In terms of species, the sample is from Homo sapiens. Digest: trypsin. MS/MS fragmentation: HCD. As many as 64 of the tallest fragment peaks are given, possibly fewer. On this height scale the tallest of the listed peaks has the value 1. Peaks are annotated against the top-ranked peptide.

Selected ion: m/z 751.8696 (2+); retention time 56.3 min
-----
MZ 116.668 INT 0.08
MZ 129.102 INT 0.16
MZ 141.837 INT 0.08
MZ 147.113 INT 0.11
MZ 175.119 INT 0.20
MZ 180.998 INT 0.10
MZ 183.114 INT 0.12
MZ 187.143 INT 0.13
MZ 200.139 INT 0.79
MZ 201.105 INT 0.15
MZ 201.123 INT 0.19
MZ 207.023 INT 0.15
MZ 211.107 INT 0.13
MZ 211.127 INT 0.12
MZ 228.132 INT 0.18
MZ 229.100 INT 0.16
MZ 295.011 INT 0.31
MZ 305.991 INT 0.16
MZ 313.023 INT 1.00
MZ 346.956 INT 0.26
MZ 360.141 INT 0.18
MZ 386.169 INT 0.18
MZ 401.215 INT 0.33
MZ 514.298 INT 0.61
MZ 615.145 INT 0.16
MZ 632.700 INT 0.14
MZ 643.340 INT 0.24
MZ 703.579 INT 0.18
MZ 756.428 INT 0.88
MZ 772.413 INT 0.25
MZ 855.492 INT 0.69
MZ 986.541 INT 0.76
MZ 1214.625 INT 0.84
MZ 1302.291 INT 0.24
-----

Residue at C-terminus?
R, that is, arginine.

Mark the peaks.
y1 (175.119) | internal-PM-28 (201.105) | internal-PM (229.100) | internal-PMM (360.141) | b4 (386.169) | y3 (401.215) | y4 (514.298) | y5 (643.340) | y6 (756.428) | y7 (855.492) | y8 (986.541) | y10 (1214.625)

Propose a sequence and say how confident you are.
SSNPMMVLQ(deam)LPER
Confidence: 0.99

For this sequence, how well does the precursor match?
Computed m/z 751.8707, giving -1.5 ppm error.

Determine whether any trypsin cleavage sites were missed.
Count: 0.

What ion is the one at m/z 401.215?
The identity of the m/z 401.215 peak is y3: the last 3 residues (PER), charge 1+.

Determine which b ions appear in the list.
b4.